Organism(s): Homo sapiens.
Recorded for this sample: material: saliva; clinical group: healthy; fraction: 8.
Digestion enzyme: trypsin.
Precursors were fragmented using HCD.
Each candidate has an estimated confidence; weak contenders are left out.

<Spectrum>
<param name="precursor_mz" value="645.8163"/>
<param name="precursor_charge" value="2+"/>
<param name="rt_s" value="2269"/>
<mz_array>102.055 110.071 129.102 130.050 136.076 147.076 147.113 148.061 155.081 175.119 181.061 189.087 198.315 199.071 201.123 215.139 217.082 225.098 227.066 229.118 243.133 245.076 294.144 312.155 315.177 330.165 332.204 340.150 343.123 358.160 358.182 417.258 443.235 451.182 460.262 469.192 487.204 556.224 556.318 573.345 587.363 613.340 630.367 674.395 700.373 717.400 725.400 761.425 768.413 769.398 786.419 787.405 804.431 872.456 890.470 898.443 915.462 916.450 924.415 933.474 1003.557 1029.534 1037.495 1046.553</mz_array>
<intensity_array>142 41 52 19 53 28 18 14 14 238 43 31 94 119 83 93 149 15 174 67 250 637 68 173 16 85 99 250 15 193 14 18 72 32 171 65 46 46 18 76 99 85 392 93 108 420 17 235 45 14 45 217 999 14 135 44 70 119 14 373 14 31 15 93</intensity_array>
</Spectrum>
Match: EDLESSGLQR(cit)R - probable or EDLESSGLQ(deam)RR - outside chance or EDLESSGLQRR(cit) - outside chance
Mods: citrullination on R10; Molecular formula: C51H87N17O22; Calculated monoisotopic mass: 1289.6212 Da; Precursor mass error: -2.4 ppm; Protein: Jupiter microtubule associated homolog 1 (JPT1, Q9UK76); Taxon: Homo sapiens; Observed mass: 1289.618 Da
Peak annotations for the leading candidate: a1 = 102.055; y1 = 175.119; internal DL-CO = 201.123; internal LE-CO = 215.139; a2 = 217.082; b2-H2O = 227.066; internal DL = 229.118; internal LE = 243.133; b2 = 245.076; y2-NH3 = 315.177; a3 = 330.165; y2 = 332.204; b3-H2O = 340.150; b3 = 358.160; y3-NH3 = 443.235; y3 = 460.262; b4-H2O = 469.192; b4 = 487.204; b5-H2O = 556.224; y4-NH3 = 556.318; y4 = 573.345; y5-NH3 = 613.340; y5 = 630.367; y6-NH3 = 700.373; y6 = 717.400; y7-H2O = 786.419; y7-NH3 = 787.405; y7 = 804.431; y8-H2O = 915.462; y8-NH3 = 916.450; y8 = 933.474; y9-NH3 = 1029.534; y9 = 1046.553